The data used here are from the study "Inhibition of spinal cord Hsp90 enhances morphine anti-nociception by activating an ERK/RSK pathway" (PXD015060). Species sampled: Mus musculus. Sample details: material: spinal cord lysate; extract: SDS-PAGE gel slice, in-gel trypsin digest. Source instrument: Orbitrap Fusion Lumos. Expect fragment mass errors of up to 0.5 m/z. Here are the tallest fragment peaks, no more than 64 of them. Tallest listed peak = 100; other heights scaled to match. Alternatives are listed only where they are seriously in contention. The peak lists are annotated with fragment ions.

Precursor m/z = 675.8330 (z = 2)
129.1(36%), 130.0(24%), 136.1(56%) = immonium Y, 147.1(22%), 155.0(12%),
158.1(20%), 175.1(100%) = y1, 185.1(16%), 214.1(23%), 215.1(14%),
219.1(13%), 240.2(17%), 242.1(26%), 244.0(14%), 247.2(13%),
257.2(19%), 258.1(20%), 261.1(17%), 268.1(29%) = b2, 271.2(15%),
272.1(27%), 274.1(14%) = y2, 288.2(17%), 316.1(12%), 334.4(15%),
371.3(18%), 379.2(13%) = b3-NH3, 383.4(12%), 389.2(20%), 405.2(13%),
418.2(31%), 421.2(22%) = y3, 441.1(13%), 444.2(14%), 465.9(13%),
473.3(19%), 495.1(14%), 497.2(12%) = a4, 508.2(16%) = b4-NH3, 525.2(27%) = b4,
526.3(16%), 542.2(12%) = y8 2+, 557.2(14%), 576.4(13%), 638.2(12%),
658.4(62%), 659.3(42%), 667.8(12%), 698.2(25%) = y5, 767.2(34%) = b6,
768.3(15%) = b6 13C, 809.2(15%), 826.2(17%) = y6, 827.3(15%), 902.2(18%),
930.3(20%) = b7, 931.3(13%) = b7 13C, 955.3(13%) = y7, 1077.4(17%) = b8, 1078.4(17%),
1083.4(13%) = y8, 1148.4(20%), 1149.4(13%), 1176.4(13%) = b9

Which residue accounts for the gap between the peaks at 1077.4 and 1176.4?
The interval measures 99.0 and matches valine (V), residue mass 99.1.

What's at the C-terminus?
Arginine, symbol R.

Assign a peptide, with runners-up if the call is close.
[Ammonia-loss]-QRQEQNYFVR
Probability: 99%

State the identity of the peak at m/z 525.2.
The ion at m/z 525.2 is b4, corresponding to the first 4 residues (QRQE), charge 1+.

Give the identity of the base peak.
m/z 175.1, ion y1, the last residue (R), charge 1+.

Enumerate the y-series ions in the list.
y1, y2, y3, y5, y6, y7 and y8.